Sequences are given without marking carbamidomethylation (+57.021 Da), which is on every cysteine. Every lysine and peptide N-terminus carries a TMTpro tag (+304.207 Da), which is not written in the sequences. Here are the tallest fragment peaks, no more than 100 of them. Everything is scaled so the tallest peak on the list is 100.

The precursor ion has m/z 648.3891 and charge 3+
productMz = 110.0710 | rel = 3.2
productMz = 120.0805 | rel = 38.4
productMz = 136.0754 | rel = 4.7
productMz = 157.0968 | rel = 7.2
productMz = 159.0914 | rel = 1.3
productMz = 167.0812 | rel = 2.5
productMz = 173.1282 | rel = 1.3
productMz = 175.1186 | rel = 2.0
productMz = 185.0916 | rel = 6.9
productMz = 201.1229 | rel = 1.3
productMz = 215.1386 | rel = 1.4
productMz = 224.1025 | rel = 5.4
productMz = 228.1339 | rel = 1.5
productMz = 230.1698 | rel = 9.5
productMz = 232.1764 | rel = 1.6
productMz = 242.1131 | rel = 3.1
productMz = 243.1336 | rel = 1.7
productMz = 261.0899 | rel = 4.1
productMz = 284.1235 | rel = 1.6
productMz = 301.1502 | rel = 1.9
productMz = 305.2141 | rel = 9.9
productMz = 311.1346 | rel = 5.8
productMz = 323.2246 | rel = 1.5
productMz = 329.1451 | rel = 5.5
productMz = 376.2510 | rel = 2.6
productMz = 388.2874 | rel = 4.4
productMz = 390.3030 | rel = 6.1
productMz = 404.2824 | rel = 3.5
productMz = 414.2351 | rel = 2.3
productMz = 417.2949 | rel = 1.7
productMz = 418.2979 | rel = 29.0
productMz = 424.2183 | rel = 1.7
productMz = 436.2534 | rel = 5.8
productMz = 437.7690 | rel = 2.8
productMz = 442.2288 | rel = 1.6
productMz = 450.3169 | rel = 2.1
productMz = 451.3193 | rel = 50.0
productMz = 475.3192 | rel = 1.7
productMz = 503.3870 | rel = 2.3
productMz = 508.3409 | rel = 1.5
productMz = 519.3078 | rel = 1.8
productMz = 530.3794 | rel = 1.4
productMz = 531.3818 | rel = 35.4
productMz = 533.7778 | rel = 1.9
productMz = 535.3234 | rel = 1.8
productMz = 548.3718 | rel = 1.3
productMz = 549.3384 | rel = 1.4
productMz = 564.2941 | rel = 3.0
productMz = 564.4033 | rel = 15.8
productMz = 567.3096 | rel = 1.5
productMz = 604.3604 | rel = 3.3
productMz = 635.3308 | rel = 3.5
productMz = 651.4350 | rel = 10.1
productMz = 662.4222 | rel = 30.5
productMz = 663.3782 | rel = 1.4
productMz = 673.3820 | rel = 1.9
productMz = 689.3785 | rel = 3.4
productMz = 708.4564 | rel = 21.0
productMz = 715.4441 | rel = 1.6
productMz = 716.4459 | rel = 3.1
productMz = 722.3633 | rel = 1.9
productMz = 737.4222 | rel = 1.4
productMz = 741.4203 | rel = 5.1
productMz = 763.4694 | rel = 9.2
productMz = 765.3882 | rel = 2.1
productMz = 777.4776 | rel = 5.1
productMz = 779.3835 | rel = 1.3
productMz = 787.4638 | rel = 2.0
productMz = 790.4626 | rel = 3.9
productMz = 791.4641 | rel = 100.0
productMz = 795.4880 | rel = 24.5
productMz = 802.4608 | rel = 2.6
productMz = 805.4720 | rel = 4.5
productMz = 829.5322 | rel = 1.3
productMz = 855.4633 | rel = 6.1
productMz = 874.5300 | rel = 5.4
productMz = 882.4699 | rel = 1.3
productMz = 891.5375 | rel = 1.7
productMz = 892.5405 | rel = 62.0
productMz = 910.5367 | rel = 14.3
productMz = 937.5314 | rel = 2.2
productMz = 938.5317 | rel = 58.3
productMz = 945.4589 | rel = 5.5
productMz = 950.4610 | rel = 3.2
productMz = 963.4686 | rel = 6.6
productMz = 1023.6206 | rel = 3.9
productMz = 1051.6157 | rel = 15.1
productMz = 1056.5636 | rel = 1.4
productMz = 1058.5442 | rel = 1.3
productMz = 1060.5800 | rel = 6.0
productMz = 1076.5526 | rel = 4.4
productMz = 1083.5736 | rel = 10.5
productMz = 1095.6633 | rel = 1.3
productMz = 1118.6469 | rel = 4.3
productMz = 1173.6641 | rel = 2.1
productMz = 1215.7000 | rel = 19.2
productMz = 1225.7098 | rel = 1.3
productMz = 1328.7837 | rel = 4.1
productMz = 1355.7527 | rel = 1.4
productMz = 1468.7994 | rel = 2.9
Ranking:
- LIMEFLPSGSLK, probability 0.99
Modifications: only the fixed ones
Molecular formula: C78[13C]14H153N15[15N]4O23S
Monoisotopic mass: 1942.1459 Da
Mass error: -0.2 ppm
Intensity explained: 74%
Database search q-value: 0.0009
Protein match: Tyrosine-protein kinase JAK1 (Jak1, P52332)
Residues: 953-964
Taxon: Mus musculus
Neutral mass: 1942.145 Da
Residues whose order the peaks leave open: none
Labelled peaks:
- immonium F, 120.08
- int(PS-CO), 157.10
- int(PS-H2O), 167.08
- int(SL-CO), 173.13
- int(PS), 185.09
- int(SL), 201.12
- int(PSG-H2O), 224.10
- int(PSG), 242.11
- int(ME), 261.09
- whole tag, 305.21
- int(PSGS), 329.15
- a1, 390.30
- b1, 418.30
- y6-H2O++, 437.77
- int(PSGSL), 442.23
- y1, 451.32
- a2, 503.39
- b2, 531.38
- y2, 564.40
- y3, 651.44
- b3, 662.42
- y4, 708.46
- a4, 763.47
- y5-H2O, 777.48
- b4, 791.46
- y5, 795.49
- y6-H2O, 874.53
- y6, 892.54
- a5, 910.54
- b5, 938.53
- a6, 1023.62
- b6, 1051.62

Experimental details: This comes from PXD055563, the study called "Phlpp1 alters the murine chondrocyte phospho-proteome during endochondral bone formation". The origin of the sample is Mus musculus. Conditions of this sample: material: chondrocytes; extract: total protein (unenriched); fraction: 12. Protease used: trypsin. For these measurements the instrument was Orbitrap Fusion Lumos.